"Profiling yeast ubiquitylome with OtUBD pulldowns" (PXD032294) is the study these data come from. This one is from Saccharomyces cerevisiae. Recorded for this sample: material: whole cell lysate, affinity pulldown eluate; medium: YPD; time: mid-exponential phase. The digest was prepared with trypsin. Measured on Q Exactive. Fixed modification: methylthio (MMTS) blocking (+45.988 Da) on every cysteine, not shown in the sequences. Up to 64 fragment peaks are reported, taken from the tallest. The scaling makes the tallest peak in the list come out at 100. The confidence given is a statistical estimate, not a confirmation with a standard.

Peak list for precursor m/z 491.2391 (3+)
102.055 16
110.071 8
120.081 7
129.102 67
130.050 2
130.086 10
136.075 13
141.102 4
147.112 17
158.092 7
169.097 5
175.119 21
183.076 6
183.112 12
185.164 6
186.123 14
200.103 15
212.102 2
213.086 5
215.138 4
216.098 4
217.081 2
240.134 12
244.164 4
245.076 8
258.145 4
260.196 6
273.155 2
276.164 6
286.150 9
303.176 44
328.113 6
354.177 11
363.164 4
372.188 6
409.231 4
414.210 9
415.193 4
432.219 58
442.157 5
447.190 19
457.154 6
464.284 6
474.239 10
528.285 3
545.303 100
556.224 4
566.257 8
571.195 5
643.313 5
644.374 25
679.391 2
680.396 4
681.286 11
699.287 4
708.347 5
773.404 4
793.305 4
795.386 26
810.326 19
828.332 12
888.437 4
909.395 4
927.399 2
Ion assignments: a_1 at 102.055, y_1-NH3 at 158.092, y_1 at 175.119, internal NP at 212.102, internal PD at 213.086, internal DE-CO at 217.081, b_2-H2O at 240.134, internal DE at 245.076, b_2 at 258.145, y_4^2+ at 273.155, y_2-NH3 at 286.150, y_2 at 303.176, internal PDD at 328.113, b_3-H2O at 354.177, b_3 at 372.188, y_3-H2O at 414.210, y_3-NH3 at 415.193, y_3 at 432.219, internal NPDD at 442.157, internal PDDE at 457.154, y_4 at 545.303, internal PDDEV at 556.224, b_5-H2O at 566.257, y_5 at 644.374, b_6-H2O at 681.286, b_6 at 699.287, y_6 at 773.404, b_7-H2O at 810.326, b_7 at 828.332, y_7 at 888.437, b_8-H2O at 909.395, b_8 at 927.399
Candidate peptides: {"EKNPDDEVIEQR": 0.99}
Formula: C60H98N18O25
Backbone bonds with an ion: 9 of 11
Source protein: Peptidyl-prolyl cis-trans isomerase CYP7 (CPR7, P47103)
Protein positions: 358-369
Observed mass: 1470.695 Da
Order taken from the database: E1-K2, P4-D5